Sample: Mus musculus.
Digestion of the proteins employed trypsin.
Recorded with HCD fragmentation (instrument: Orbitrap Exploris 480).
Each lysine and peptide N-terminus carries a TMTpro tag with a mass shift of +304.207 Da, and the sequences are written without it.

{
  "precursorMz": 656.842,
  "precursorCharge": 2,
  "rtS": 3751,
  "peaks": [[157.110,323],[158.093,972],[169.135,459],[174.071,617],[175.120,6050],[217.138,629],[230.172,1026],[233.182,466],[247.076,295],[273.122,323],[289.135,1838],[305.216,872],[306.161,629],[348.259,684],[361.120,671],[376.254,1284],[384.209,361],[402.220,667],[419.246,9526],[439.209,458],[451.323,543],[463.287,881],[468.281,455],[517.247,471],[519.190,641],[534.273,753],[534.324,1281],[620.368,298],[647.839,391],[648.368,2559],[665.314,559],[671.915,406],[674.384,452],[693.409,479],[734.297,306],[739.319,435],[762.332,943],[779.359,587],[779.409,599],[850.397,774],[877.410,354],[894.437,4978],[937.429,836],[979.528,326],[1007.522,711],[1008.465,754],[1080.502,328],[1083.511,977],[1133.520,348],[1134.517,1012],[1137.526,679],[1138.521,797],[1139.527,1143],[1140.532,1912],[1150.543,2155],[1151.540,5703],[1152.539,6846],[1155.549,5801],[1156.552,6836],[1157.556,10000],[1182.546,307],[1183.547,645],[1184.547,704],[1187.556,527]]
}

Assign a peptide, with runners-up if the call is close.
#1 ASANMDLMR, probability 0.99

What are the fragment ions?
{"157.11": "y1-H2O+", "158.09": "y1-NH3+", "175.12": "y1+", "273.12": "int(SAN)", "289.14": "y2-NH3+", "305.22": "whole tag", "306.16": "y2+", "348.26": "a1+", "361.12": "int(NMD)", "376.25": "b1+", "402.22": "y3-NH3+", "419.25": "y3+", "463.29": "b2+", "517.25": "y4-NH3+", "534.27": "y4+", "534.32": "b3+", "620.37": "a4+", "647.84": "prec-H2O++", "648.37": "b4+", "665.31": "y5+", "762.33": "y6-NH3+", "779.36": "y6+", "779.41": "b5+", "850.40": "y7+", "877.41": "b6-NH3+", "894.44": "b6+", "937.43": "y8+", "979.53": "a7+", "1007.52": "b7+"}

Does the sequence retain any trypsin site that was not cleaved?
The peptide contains none.